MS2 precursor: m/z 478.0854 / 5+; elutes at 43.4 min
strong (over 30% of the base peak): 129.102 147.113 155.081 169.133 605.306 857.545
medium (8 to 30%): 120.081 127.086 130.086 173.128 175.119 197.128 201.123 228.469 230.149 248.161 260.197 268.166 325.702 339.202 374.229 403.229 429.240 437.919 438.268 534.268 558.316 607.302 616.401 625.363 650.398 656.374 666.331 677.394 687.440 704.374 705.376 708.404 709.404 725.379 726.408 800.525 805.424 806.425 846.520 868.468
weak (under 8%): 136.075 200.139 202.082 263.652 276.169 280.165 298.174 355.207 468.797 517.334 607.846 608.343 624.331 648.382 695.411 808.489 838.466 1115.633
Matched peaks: 129.10 y1-H2O, 130.09 y1-NH3, 147.11 y1, 169.13 a2, 197.13 b2, 230.15 y2-H2O, 248.16 y2, 276.17 b5 2+, 280.17 b3-H2O, 298.17 b3, 325.70 b6 2+, 355.21 int TRP, 374.23 b7 2+, 437.92 y12 3+, 558.32 y10 2+, 607.85 y11 2+, 608.34 y11 2+ isotope, 648.38 b18 3+, 650.40 b6, 656.37 y12 2+, 846.52 b8, 1115.63 y10
Leading candidate: PVTRPVPVTKPVTVSRPMPVTK
P(correct): 0.99
Calculated monoisotopic mass: 2385.3930 Da | Precursor error: -1.0 ppm | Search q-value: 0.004 | Protein's organism: Homo sapiens | Specificity: one end was not made by the enzyme | Order not fixed by the main ion series: P1-V2, R4-P5, T9-K10, T13-M18, P19-V20

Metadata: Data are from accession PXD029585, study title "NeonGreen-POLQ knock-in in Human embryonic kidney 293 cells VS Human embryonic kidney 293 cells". Derived from Homo sapiens. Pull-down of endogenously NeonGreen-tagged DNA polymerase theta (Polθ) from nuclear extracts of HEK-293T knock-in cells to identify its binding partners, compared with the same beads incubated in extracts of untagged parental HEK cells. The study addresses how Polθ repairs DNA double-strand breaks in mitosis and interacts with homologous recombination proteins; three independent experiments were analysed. Sample details: strain: HEK-293T; material: nuclear extract; extract: mNeonGreen-Trap immunoprecipitation. Digested with trypsin. Spectra from Orbitrap Exploris 480, fragmentation method HCD.